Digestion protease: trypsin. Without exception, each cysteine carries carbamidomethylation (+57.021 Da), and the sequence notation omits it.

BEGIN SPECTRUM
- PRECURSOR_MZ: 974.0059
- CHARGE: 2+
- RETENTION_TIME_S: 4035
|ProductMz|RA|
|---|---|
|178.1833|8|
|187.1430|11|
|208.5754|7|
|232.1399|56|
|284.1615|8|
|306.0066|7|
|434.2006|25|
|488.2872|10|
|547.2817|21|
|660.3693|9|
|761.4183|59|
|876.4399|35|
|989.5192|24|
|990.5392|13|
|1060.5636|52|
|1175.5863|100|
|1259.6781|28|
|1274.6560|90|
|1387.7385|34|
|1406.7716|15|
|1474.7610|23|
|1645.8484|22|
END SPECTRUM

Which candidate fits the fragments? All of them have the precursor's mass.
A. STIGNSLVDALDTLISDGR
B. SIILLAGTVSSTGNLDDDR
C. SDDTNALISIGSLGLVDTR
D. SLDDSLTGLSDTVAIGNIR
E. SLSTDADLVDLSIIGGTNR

A fits best. A count of matched b and y ions gives 13 for A, 0 for B, 1 for C, 0 for D and 0 for E.

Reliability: very high
Fragment ions: 1175.5863 is y11, 1274.6560 is y12, 761.4183 is y7, 232.1399 is y2, 1060.5636 is y10, 876.4399 is y8, 1387.7385 is y13, 434.2006 is y4, 989.5192 is y9, 1474.7610 is y14, 1645.8484 is y16, 547.2817 is y5, 660.3693 is y6, 284.1615 is b3-H2O